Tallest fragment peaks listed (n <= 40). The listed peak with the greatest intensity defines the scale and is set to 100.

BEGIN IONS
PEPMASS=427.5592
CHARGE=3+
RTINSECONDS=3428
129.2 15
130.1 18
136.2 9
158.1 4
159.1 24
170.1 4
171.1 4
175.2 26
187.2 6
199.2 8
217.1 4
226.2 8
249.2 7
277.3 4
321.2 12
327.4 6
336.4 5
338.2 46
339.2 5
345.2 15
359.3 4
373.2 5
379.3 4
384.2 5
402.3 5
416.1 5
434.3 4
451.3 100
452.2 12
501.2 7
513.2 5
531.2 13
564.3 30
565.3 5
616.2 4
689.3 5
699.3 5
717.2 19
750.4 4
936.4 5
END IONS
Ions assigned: 136.2: imm Y, 158.1: y1-NH3, 159.1: imm W, 175.2: y1, 217.1: b2, 226.2: y3++, 321.2: y2-NH3, 338.2: y2, 345.2: b3, 359.3: b6++, 384.2: b4-H2O, 402.3: b4, 434.3: y3-NH3, 451.3: y3, 452.2: y3 isotope, 513.2: b5-H2O, 531.2: b5, 564.3: y4, 565.3: y4 isotope, 717.2: b6, 750.4: y5, 936.4: y7
Rank 1: TDKGEWLLYR (99%)
Theoretical neutral mass: 1279.6561 Da | Backbone bonds with an ion: 8 of 9 | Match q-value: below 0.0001 | Residues the ladder does not order: T1-D2

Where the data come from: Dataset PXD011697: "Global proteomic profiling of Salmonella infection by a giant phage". The sample was obtained from Salmonella phage SPN3US. Conditions of this sample: material: cells; medium: M9CA medium with glucose. Digestion was done with trypsin. The mass spectrometer was Orbitrap Fusion Lumos. Fragments were measured at unit resolution, so match them within 0.5 m/z.